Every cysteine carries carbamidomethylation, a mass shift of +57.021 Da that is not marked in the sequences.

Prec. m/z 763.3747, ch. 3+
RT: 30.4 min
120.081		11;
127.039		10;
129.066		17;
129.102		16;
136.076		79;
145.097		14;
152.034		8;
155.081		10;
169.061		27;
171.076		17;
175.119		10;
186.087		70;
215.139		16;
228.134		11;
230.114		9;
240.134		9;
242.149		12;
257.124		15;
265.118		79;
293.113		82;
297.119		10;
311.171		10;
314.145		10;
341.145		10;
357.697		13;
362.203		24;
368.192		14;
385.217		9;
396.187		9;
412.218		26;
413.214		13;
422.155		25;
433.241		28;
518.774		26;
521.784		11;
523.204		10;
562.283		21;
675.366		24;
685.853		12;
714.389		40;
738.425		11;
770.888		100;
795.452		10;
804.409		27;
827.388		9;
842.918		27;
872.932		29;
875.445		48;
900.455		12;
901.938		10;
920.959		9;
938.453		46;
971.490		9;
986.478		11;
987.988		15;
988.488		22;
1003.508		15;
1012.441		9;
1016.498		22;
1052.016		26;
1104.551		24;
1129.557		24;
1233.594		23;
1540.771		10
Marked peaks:
120.081  imm. F
169.061  b2-NH3+
175.119  y1+
186.087  b2+
228.134  internal AGV
230.114  internal GTA
257.124  b3+
297.119  b4-NH3+
314.145  b4+
341.145  internal GEPG
357.697  y7++
385.217  a5+
396.187  b5-NH3+
412.218  internal P(+15.99)GP(+15.99)K
413.214  b5+
685.853  y14++
714.389  y7+
770.888  y16++
827.388  b18-H2O++
872.932  y18++
900.455  y9+
938.453  y19++
971.490  y10+
987.988  y20++
988.488  y20++ isotope
1016.498  y21++
1052.016  y22++
1129.557  y12+
1540.771  y16+
Best hit: GQAGVMGFP(+15.99)GP(+15.99)KGTAGEPGKAGER, probability 70%; alternatively another sequence or form, probability 30%
Precursor neutral mass: 2287.102 Da

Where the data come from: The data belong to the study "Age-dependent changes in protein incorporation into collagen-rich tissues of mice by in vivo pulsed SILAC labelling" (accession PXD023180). Species: Mus musculus. Experimental condition: treatment: pulsed SILAC heavy lysine diet. The protein sample was treated with trypsin for digestion. Precursors were fragmented using HCD.